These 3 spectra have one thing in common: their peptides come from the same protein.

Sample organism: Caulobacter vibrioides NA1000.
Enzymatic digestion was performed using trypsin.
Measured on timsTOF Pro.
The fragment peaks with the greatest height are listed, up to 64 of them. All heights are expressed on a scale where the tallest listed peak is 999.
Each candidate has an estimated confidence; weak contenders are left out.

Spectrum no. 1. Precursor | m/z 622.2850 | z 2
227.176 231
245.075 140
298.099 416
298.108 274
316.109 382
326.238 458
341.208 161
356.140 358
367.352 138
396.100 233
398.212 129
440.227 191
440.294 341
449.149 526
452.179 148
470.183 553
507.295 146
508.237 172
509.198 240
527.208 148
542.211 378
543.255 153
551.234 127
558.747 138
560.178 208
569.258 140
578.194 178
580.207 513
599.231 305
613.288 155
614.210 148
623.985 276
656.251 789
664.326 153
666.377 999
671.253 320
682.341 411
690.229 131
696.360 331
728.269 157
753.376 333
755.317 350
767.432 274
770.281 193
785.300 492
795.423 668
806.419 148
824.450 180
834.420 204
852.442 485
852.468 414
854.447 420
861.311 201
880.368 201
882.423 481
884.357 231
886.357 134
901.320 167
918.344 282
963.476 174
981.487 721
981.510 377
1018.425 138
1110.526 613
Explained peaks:
y4 449.149
y5 578.194
y8 861.311
y9 918.344
b2 227.176
b3 326.238
b5 440.294
b7 666.377
b8 795.423
b9 852.442
b10 981.487
b11 1110.526
y2-H2O 245.075
y5-H2O 560.178
b9-H2O 834.420
b10-H2O 963.476
a8 767.432
a9 824.450
parent-H2O^2 613.288
PEEGE internal 542.211
PEEGEE internal 671.253
Proposed sequence: LLVGGPEEGEED
P(correct): 99%

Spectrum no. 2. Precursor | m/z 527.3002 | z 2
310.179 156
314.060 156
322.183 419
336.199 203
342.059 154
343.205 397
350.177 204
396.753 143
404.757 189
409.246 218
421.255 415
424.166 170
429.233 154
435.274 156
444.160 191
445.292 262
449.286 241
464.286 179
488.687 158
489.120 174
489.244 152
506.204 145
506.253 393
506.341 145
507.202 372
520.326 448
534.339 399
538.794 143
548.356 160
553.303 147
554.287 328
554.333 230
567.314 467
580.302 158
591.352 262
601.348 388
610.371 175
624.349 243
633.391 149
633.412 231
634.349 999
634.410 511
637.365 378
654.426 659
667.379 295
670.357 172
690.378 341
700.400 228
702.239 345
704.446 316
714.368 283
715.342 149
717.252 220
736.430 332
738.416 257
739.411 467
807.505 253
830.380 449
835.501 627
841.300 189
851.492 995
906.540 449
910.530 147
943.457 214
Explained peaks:
y5 554.287
y6 667.379
y7 738.416
y8 851.492
b6 637.365
b7 736.430
b8 835.501
b9 906.540
b6-H2O^2 310.179
b8-H2O^2 409.246
a8 807.505
HVV internal 336.199
ALHV internal 421.255
LHVV internal 449.286
Proposed sequence: TTLALHVVAE
P(correct): 99%

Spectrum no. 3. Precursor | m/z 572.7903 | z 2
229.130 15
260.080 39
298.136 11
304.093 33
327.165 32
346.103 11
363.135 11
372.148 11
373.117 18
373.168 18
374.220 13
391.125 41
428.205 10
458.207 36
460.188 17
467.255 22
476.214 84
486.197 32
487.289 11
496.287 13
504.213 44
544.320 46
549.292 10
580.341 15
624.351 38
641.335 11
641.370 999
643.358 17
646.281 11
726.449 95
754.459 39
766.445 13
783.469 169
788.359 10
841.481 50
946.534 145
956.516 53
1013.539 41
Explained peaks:
y3 374.220
y4 487.289
y5 544.320
y6 641.370
y7 754.459
y8 841.481
y9 956.516
y10 1013.539
b3 304.093
b4 391.125
b5 504.213
y2-NH3 229.130
y6-NH3 624.351
b4-H2O 373.117
b5-H2O 486.197
a4 363.135
a5 476.214
Proposed sequence: MGDSLPGLQAR
P(correct): 99%

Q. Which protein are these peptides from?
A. Protein RecA (recA, B8H3I7).

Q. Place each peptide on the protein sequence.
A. TTLALHVVAE (84-93), MGDSLPGLQAR (170-180), LLVGGPEEGEED (345-356).

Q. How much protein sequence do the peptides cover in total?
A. The peptides cover 33 of the 356 residues, i.e. 9%.